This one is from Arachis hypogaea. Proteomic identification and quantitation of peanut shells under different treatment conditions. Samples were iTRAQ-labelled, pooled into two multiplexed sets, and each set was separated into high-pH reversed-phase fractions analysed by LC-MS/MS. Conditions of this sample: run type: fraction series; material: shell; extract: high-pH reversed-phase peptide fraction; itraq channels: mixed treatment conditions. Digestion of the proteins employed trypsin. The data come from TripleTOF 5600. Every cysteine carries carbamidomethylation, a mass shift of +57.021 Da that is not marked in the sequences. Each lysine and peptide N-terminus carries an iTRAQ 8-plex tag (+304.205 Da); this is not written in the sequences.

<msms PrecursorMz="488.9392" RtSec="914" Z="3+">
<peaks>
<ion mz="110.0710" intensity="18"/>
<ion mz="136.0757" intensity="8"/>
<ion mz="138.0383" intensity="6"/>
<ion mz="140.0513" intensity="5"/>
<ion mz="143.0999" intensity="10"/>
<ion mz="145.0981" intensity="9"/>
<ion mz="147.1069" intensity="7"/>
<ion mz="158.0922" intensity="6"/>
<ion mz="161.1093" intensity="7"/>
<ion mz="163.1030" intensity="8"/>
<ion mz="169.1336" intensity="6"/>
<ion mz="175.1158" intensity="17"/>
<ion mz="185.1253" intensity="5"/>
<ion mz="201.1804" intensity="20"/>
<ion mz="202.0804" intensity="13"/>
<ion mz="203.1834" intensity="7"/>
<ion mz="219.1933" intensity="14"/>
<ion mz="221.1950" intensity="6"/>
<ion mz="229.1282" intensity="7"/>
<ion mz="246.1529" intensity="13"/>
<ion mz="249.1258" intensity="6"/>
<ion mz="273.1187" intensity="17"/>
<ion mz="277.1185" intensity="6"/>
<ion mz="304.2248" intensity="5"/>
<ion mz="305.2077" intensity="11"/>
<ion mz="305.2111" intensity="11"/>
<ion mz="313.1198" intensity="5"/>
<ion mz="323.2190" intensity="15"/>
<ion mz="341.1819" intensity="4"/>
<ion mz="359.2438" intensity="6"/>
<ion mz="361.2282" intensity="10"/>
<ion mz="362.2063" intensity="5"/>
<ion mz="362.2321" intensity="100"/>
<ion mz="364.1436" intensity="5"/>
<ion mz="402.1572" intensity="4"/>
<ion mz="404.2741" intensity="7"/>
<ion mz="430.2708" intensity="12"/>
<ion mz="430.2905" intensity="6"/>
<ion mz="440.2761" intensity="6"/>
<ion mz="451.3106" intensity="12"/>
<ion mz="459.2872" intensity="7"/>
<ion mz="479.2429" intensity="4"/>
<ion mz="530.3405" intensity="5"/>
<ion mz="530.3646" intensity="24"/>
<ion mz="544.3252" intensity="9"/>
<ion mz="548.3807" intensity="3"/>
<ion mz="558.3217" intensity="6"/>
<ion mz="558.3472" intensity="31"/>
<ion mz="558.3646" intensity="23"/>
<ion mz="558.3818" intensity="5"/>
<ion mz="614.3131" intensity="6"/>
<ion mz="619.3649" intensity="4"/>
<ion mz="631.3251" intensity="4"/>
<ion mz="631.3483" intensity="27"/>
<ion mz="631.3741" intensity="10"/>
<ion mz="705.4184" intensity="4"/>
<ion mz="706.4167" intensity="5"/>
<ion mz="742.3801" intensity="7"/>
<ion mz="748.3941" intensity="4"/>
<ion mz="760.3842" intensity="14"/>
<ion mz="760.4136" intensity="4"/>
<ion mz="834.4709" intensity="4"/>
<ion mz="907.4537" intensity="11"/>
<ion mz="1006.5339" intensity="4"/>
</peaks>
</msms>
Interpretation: GPVFESNAIAR
Conf.: 99%
Modified residues: only the fixed ones
Monoisotopic mass: 1463.8039 Da
Mass error: -5.6 ppm
Explained intensity: 54%
Bonds covered: 10 of 10
Residues whose order the peaks leave open: none
Peak assignments: y_1-NH3 (158.0922), y_1 (175.1158), int(AI) (185.1253), int(SN) (202.0804), y_2-NH3 (229.1282), y_2 (246.1529), int(SNA) (273.1187), int(FE) (277.1185), whole tag (305.2111), y_3 (359.2438), b_1 (362.2321), int(ESNA) (402.1572), y_4 (430.2708), b_2 (459.2872), a_3 (530.3646), y_5 (544.3252), b_3 (558.3472), y_6-NH3 (614.3131), y_6 (631.3483), b_4 (705.4184), y_7-H2O (742.3801), y_7 (760.3842), b_5 (834.4709), y_8 (907.4537), y_9 (1006.5339)